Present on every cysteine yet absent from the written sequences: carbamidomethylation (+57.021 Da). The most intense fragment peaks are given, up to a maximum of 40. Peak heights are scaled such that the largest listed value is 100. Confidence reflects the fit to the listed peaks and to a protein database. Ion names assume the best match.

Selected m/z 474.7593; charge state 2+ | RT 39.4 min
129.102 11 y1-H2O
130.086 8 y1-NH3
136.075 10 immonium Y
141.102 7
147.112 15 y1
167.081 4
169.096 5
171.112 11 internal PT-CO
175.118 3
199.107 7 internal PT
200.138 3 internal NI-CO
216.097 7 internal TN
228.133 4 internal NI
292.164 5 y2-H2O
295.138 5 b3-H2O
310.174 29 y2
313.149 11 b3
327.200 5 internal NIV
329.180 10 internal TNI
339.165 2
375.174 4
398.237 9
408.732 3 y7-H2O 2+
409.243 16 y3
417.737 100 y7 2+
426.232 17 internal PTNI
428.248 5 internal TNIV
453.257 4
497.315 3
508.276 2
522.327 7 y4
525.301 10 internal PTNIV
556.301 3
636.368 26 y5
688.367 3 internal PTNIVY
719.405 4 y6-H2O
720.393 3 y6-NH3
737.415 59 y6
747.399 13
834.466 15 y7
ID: [+43.0058]-APTNIVYK [99%]
Modified residues: carbamylation on the N-terminus
Molecular formula: C43H69N11O13
Calculated mass: 947.5076 Da
Share of listed intensity explained: 87%
From protein: Replication protein A 32 kDa subunit (RPA2, P15927)
Location: 86-93
Precursor neutral mass: 947.504 Da
Order not shown by the fragments: none

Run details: Sample species: Homo sapiens. The enzyme used for digestion was trypsin. Peptide fragmentation: HCD.